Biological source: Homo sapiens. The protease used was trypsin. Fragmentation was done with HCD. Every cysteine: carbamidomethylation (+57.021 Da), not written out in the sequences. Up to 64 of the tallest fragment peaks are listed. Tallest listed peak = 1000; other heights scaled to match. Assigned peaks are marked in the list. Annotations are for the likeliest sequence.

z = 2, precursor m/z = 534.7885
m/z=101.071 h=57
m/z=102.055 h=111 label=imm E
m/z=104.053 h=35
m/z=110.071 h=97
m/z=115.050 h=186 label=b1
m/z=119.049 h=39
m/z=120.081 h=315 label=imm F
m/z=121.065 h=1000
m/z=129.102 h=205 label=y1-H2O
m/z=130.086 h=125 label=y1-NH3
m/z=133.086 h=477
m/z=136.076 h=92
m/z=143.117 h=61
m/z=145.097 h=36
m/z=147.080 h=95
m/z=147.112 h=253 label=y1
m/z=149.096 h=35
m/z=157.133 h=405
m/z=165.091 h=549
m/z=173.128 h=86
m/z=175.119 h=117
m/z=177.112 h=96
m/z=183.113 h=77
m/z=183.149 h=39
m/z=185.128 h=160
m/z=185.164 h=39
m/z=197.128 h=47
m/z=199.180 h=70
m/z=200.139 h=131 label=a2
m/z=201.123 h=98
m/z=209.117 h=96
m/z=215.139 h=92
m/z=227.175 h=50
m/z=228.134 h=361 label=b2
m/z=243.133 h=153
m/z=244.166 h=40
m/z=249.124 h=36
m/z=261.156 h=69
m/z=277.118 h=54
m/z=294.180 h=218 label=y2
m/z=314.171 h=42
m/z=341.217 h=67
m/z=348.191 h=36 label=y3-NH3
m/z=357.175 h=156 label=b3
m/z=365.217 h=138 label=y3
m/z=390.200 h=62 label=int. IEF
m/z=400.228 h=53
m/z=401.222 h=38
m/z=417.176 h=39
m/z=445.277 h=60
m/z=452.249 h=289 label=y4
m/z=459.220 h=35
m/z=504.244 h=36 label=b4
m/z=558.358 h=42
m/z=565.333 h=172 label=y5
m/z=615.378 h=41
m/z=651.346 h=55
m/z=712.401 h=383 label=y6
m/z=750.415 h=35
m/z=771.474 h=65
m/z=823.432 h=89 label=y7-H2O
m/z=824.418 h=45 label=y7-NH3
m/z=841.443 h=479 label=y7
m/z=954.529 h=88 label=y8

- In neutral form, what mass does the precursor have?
  In daltons, 1067.562, from (m/z − 1.00728) × 2.

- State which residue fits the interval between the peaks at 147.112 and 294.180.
  With a residue mass of 147.068, phenylalanine (F) matches the gap of 147.068.

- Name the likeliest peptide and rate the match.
  [Carbamyl]-AIEFLSAFK
Confidence: 0.99

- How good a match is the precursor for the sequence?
  The theoretical m/z is 534.7898, which gives an error of -2.5 ppm.

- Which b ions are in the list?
  b1, b2, b3 and b4.